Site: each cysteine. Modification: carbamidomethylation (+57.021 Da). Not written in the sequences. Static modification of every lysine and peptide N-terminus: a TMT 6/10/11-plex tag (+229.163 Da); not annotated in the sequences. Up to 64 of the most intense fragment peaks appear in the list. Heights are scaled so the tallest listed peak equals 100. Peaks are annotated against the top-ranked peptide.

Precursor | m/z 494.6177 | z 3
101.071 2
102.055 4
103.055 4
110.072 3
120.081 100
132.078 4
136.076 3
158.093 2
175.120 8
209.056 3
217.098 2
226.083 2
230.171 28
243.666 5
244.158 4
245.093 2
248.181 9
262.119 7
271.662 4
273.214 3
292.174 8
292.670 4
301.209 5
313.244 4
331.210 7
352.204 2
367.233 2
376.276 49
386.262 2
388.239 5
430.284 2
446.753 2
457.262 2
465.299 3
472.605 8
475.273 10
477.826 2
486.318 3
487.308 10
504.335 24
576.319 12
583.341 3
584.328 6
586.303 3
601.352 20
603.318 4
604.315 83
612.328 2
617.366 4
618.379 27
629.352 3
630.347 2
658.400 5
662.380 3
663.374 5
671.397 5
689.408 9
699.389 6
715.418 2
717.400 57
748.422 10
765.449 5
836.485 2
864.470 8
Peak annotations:
  101.071 immonium Q
  102.055 immonium E
  120.081 immonium F
  230.171 tag ion
  244.158 y2-17^2
  262.119 internal-FN
  273.214 a1
  301.209 b1
  376.276 y1
  388.239 b2
  457.262 b3-18
  475.273 b3
  487.308 y2-17
  504.335 y2
  576.319 a4
  586.303 b4-18
  601.352 y3-17
  604.315 b4
  618.379 y3
  689.408 a5
  699.389 b5-18
  717.400 b5
  748.422 y4-17
  765.449 y4
  864.470 b6
Best match: ASSELFNQK
Estimated confidence: 0.99
Modified residues: only the fixed ones
Calculated mass: 1480.8291 Da
Precursor error: +1.4 ppm
Explained intensity: 77%
Bond coverage: 8 of 8
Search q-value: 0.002
Organism: Mus musculus
Precursor neutral mass: 1480.831 Da
Residues whose order the peaks leave open: none

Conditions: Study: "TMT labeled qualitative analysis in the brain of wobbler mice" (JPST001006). The sample analysed here came from Mus musculus. Sample details: material: brain; tmt mix: wobbler and wild type; fraction: 12. Digest: trypsin. Spectrometer: Q Exactive.